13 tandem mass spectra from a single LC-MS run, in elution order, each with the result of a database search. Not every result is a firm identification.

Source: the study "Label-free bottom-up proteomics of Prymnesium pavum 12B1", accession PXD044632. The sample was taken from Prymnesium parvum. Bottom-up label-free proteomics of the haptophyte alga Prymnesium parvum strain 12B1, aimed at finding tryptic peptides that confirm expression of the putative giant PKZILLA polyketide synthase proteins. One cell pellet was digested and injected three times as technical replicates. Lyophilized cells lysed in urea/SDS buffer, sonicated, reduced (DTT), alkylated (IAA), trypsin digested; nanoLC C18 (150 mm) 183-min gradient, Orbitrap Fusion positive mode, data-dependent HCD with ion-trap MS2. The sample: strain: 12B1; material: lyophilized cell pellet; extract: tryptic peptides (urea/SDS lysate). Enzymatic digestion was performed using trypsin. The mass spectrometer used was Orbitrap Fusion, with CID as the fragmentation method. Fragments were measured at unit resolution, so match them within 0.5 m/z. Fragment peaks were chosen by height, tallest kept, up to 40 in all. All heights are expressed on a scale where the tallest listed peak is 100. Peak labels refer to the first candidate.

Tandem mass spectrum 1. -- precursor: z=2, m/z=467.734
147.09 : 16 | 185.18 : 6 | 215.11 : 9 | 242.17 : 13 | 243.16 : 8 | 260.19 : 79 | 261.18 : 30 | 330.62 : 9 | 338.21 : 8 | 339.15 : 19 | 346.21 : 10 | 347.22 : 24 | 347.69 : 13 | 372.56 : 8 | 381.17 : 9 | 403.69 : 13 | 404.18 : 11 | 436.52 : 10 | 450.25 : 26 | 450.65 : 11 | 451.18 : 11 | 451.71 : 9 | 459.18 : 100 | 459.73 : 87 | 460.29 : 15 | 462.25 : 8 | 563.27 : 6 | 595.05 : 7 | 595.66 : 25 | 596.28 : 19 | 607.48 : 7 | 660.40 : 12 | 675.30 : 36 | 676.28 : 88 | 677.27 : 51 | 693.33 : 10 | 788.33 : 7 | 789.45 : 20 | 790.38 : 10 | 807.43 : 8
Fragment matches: y1 +K 147.09, y3 +EQ 404.18, y6 +SLA 675.30, y6++ 338.21, b2 +MQ 260.19, b3 +S 347.22, b6 +LAE 660.40, b7 +Q 788.33, b2-H2O 242.17, prec-H2O++ 459.18
Possible sequences:
1) MQSLAEQK (prob. 80%)

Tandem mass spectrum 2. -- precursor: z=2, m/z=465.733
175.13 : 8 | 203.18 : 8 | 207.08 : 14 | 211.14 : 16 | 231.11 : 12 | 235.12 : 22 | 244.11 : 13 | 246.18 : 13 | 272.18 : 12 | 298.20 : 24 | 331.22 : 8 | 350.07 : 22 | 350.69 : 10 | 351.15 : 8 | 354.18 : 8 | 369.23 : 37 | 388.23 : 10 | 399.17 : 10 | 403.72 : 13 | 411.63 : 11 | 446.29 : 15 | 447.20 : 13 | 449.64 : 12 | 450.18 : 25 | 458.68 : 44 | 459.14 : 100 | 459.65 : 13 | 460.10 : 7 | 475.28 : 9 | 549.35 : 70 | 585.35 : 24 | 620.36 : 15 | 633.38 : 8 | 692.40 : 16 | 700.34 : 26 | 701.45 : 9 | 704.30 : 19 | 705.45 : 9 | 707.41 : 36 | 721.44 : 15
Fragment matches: no assignments
Possible sequences: no confident match

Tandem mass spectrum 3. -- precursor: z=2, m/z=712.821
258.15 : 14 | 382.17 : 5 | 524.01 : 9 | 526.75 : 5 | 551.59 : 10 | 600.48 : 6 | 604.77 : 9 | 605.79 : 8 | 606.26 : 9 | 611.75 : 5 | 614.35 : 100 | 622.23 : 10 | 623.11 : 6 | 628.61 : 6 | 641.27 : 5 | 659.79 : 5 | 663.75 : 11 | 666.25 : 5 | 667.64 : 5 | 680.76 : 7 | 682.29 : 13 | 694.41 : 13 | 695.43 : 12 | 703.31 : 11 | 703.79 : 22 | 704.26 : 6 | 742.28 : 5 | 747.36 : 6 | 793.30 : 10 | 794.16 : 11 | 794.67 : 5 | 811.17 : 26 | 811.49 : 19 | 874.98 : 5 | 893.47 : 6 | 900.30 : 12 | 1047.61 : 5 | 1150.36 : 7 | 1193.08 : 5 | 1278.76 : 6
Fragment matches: y5 614.35, y10++ 604.77, b7 811.17, b10 +PLE 1150.36, b11 +Q 1278.76, y2-NH3 258.15, b6-H2O 694.41, b7-H2O 793.30, b7-NH3 794.16, prec-H2O++ 703.79
Possible sequences:
1) SESM[+15.9949]M[+15.9949]NVPLEQK (prob. 70%)

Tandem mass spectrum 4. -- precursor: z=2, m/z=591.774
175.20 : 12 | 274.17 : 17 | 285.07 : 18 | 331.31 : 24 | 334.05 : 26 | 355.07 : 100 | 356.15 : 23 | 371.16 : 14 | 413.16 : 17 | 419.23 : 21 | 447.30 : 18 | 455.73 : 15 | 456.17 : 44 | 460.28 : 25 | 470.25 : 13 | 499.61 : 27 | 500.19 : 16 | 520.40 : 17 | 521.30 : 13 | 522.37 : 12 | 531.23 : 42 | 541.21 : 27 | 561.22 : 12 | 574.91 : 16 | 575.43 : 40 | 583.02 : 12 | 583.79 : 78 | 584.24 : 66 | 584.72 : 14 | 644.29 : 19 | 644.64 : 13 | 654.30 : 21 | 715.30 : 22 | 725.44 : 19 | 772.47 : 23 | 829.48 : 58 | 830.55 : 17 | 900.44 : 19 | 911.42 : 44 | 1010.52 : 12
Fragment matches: no assignments
Possible sequences: not identified

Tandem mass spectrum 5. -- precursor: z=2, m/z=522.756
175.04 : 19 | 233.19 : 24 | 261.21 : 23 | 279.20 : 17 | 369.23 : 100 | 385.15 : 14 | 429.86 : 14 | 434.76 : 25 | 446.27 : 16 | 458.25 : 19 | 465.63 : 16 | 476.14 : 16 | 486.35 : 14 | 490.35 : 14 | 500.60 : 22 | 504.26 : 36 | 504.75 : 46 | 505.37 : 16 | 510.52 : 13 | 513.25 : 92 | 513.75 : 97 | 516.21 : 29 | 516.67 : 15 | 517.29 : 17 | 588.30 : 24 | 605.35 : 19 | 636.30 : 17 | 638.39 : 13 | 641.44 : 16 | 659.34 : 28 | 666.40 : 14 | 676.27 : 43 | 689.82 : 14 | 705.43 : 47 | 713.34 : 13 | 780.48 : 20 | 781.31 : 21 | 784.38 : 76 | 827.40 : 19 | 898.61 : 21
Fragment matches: y1 +R 175.04, y3 +PP 369.23, y6 +DND 713.34, y7 +A 784.38, b2 +LF 261.21, b6 676.27, b6-NH3 659.34, a2 233.19, prec-H2O++ 513.75
Possible sequences:
1) LFADNDPPR (prob. 60%)

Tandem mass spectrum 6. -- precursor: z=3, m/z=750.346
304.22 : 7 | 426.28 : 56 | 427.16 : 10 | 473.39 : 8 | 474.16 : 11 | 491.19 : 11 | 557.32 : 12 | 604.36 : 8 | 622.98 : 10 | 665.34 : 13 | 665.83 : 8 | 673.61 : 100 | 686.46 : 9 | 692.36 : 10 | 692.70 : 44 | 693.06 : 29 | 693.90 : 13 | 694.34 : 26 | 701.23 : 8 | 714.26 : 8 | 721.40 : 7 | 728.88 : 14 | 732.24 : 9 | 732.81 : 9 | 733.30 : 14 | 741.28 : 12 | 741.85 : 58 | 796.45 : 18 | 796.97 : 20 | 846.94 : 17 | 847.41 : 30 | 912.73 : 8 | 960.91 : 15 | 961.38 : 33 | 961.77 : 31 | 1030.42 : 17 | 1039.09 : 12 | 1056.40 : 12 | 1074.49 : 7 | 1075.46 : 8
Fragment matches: y14++ 665.83, y15++ +G 694.34, y18++ +TGF 847.41, y19++ +M 912.73, y20++ +P 961.38, y21+++ +P 673.61, y22+++ +G 692.70, y23+++ +S 721.40, b5 426.28, b6 +M 557.32, b12-H2O 1075.46, b5 M+1 427.16
Possible sequences:
1) SSGPPMTGFGSSPAANGSSGSRPR (prob. 90%)
PTMs: none; Molecular formula: C91H145N31O34S; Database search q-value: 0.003; Source protein: Uncharacterized protein (AB1Y20_012892, A0AB34IJV5); Residues: 503-526

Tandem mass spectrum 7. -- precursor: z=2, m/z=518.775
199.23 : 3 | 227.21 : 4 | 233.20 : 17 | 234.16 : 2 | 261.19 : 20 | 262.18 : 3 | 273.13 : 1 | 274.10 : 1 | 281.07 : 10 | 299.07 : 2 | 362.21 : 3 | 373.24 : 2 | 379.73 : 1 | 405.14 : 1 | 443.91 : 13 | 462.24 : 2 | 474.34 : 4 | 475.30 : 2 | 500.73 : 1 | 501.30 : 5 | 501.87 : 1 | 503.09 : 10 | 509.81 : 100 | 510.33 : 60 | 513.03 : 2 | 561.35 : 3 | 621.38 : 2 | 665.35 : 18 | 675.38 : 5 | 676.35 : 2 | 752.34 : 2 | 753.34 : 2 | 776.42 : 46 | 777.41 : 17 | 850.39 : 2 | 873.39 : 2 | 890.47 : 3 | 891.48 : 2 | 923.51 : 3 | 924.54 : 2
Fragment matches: y4 474.34, y5 +S 561.35, y5++ 281.07, y6 +N 675.38, y7 +T 776.42, y8 +F 923.51, b2 +IF 261.19, b3 +T 362.21, b8 890.47, a2 233.20, prec-H2O++ 509.81, y4 M+1 475.30, y6 M+1 676.35, y7 M+1 777.41, b8 M+1 891.48, y8 M+1 924.54
Possible sequences:
1) IFTNSPMVK (prob. 90%)
PTMs: none; Molecular formula: C47H77N11O13S; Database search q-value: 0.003; Source protein: NADH dehydrogenase subunit 11 (AB1Y20_017134, A0AB34ICG3); Residues: 130-138

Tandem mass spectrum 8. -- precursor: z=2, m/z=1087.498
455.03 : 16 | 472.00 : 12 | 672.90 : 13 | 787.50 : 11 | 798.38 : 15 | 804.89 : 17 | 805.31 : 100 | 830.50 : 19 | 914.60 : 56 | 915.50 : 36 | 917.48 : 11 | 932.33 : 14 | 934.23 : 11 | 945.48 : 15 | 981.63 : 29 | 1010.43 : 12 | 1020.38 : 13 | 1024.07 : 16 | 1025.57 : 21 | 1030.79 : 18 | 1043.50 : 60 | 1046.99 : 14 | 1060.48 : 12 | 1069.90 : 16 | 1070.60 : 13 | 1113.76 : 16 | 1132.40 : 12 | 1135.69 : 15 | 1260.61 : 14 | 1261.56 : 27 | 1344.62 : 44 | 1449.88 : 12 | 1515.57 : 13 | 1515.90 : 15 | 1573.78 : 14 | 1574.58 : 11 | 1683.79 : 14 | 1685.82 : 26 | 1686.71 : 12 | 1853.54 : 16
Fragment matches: no assignments
Possible sequences: unassigned

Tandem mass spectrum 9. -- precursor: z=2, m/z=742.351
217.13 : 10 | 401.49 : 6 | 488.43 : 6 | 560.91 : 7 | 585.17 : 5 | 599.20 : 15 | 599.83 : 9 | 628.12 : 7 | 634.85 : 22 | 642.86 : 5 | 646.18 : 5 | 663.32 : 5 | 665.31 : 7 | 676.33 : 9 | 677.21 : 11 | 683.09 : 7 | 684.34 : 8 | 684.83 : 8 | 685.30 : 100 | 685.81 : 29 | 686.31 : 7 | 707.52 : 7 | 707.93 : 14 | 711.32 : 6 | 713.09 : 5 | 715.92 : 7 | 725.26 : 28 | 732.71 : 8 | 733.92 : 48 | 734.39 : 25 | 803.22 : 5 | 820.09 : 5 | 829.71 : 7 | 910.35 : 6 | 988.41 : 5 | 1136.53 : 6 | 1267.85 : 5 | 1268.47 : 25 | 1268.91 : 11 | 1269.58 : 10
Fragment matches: no assignments
Possible sequences: no reliable match

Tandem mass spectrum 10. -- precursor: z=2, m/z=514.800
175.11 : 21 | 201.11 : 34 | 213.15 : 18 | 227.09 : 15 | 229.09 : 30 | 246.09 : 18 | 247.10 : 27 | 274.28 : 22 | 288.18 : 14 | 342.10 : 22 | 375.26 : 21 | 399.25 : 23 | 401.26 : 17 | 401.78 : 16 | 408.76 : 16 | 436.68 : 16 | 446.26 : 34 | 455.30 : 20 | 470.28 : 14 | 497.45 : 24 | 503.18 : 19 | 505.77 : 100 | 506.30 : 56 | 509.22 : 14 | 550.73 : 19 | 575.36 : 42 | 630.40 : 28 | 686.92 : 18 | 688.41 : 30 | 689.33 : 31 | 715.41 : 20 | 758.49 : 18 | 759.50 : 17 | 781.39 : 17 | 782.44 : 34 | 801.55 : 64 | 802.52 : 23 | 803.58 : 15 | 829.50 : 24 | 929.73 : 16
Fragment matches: y4 446.26, y6 +AI 630.40, y8++ +LE 436.68, y9 +G 929.73, b4 399.25, b5 +A 470.28, prec-H2O++ 505.77
Possible sequences:
1) VGLEAIEGIK (prob. 90%)
PTMs: none; Molecular formula: C46H81N11O15; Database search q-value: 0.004; Source protein: Aminotransferase class V domain-containing protein (AB1Y20_010907, A0AB34ISR4); Residues: 332-341

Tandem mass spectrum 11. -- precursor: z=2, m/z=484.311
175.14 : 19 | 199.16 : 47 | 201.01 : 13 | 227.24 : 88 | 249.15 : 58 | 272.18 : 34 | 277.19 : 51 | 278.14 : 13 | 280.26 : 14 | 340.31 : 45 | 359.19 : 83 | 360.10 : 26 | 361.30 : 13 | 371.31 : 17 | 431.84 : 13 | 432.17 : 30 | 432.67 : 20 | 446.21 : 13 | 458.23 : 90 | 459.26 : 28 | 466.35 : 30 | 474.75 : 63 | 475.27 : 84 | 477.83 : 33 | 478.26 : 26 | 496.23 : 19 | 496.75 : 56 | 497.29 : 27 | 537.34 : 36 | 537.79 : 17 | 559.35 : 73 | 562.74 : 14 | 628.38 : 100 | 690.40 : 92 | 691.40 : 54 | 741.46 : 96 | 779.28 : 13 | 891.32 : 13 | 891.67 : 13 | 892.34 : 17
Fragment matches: no assignments
Possible sequences: no confident match

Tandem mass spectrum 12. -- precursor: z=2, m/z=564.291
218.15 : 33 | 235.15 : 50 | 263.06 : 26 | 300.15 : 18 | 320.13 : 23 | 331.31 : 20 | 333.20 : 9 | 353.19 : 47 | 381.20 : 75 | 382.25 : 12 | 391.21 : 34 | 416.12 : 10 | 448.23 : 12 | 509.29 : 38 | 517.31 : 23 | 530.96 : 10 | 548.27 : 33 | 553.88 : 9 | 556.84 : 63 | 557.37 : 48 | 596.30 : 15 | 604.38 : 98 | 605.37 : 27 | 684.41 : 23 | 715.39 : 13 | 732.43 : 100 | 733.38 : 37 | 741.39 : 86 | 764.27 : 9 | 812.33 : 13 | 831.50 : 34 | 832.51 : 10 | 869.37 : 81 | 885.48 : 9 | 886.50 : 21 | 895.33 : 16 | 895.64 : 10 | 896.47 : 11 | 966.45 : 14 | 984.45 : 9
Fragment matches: no assignments
Possible sequences: unidentified

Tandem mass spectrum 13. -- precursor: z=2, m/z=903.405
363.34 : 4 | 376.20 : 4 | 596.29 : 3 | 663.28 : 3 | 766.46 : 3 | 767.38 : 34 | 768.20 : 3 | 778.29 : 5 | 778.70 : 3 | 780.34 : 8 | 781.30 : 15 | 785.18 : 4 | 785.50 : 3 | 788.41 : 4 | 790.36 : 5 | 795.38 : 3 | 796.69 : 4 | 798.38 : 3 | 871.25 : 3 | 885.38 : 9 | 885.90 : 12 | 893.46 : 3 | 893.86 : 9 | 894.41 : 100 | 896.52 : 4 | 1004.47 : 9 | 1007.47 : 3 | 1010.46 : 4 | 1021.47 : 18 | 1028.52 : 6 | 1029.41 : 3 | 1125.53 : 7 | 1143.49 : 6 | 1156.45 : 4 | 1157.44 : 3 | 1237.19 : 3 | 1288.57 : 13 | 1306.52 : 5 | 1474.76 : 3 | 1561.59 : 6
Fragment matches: no assignments
Possible sequences: no peptide assigned